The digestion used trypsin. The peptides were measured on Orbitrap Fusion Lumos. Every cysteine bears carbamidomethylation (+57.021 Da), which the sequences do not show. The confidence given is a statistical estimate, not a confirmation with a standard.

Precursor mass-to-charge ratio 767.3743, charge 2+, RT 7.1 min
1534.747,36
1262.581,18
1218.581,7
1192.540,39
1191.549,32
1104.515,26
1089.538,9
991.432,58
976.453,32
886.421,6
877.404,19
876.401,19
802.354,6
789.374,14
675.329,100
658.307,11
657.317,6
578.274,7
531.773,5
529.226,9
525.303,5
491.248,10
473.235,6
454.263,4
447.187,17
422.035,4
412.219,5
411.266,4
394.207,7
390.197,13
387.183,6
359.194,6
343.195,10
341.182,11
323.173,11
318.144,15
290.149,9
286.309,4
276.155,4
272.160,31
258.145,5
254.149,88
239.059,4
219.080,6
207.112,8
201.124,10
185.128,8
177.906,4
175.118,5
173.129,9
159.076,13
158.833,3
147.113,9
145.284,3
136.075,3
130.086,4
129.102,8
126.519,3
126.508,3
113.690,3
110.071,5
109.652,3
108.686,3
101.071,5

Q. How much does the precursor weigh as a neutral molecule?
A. 1532.734 Da [(m/z − 1.00728) × 2].

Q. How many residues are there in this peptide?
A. Its length is 15 residues.

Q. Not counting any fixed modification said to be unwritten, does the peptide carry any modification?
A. Nope.

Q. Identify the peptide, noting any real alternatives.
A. ASLASLDSNPSTNEK
Confidence: firm, 99%
Other possibilities: nothing close

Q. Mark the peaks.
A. 147.113 is y1, 276.155 is y2, 390.197 is y3, 491.248 is y4, 578.274 is y5, 675.329 is y6, 789.374 is y7, 876.401 is y8, 991.432 is y9, 1104.515 is y10, 1191.549 is y11, 1262.581 is y12, 159.076 is b2, 272.160 is b3, 343.195 is b4, 129.102 is y1-H2O, 130.086 is y1-NH3, 258.145 is y2-H2O, 473.235 is y4-H2O, 657.317 is y6-H2O, 658.307 is y6-NH3, 254.149 is b3-H2O, 412.219 is b5-H2O, 525.303 is b6-H2O, 173.129 is internal-SL-CO, 185.128 is internal-LA, 201.124 is internal-SL, 359.194 is internal-SLAS, 387.183 is internal-ASLD, 529.226 is internal-PSTNE, 877.404 is y8 isotope

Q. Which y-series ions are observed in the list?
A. y1, y2, y3, y4, y5, y6, y7, y8, y9, y10, y11 and y12.

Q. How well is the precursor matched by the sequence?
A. The deviation from the calculated m/z of 767.3732 is +1.4 ppm.

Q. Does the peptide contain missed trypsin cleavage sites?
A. Count: 0.